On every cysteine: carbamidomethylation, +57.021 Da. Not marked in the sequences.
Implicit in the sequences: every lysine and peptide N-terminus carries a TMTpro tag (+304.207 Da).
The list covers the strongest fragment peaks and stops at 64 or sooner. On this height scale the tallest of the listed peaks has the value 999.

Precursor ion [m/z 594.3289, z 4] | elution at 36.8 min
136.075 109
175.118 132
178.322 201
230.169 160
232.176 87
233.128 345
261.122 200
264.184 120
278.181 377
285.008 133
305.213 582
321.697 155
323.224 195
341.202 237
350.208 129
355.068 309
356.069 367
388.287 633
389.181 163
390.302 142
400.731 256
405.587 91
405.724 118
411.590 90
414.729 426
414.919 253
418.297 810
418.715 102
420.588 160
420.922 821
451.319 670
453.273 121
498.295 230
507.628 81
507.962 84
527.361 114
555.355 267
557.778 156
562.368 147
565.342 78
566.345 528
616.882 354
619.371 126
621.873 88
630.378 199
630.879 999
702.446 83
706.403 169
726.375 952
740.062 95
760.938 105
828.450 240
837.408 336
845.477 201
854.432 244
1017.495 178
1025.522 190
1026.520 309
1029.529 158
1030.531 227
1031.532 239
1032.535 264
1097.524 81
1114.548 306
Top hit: LHSGEKPYQCDK
P(correct): 0.99
Precursor error: -2.8 ppm
Share of listed intensity explained: 64%
Bond coverage: 11 of 11
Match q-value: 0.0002
Neutral mass: 2373.286 Da
Order taken from the database: none
Labelled peaks:
136.075 109 Y immonium
175.118 132 ?
178.322 201 ?
230.169 160 ?
232.176 87 ?
233.128 345 int PY-CO
261.122 200 int PY
264.184 120 ?
278.181 377 b2++
285.008 133 ?
305.213 582 cleaved tag
321.697 155 b3++
323.224 195 ?
341.202 237 b4-H2O++
350.208 129 b4++
355.068 309 ?
356.069 367 ?
388.287 633 ?
389.181 163 int PYQ
390.302 142 a1+
400.731 256 ?
405.587 91 ?
405.724 118 b5-H2O++
411.590 90 ?
414.729 426 b5++
414.919 253 ?
418.297 810 b1+
418.715 102 y4-H2O++
420.588 160 ?
420.922 821 b6+++
451.319 670 y1+
453.273 121 b7+++
498.295 230 ?
507.628 81 b8+++
507.962 84 b8+++ isotope
527.361 114 a2+
555.355 267 b2+
557.778 156 y6++
562.368 147 ?
565.342 78 ?
566.345 528 y2+
616.882 354 ?
619.371 126 int GEK
621.873 88 b6-H2O++
630.378 199 ?
630.879 999 b6++
702.446 83 ?
706.403 169 int SGEK
726.375 952 y3+
740.062 95 ?
760.938 105 b8++
828.450 240 b5+
837.408 336 y4-NH3+
845.477 201 ?
854.432 244 y4+
1017.495 178 y5+
1025.522 190 ?
1026.520 309 ?
1029.529 158 ?
1030.531 227 ?
1031.532 239 ?
1032.535 264 ?
1097.524 81 y6-NH3+
1114.548 306 y6+

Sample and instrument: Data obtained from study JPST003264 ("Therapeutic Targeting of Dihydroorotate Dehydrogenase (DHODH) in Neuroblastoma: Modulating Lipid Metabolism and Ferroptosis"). organism=Homo sapiens. The study tests whether the multi-kinase inhibitor Regorafenib acts through DHODH inhibition in neuroblastoma. Proteomes of SK-N-BE(2)C cells treated with Regorafenib or DMSO were compared with DHODH shRNA knockdown and LacZ control cells, three biological replicates each. All samples were multiplexed in one TMTpro 18-plex set and fractionated. The sample: strain: SK-N-BE(2)C; material: cells; medium: DMEM with 10% fetal bovine serum; mixed conditions: Regorafenib vs DMSO vehicle, DHODH shRNA knockdown vs LacZ control; fraction: fraction 7. Peptides were generated by digestion with trypsin. Mass spectrometer: Orbitrap Fusion Lumos. Fragmentation method: HCD.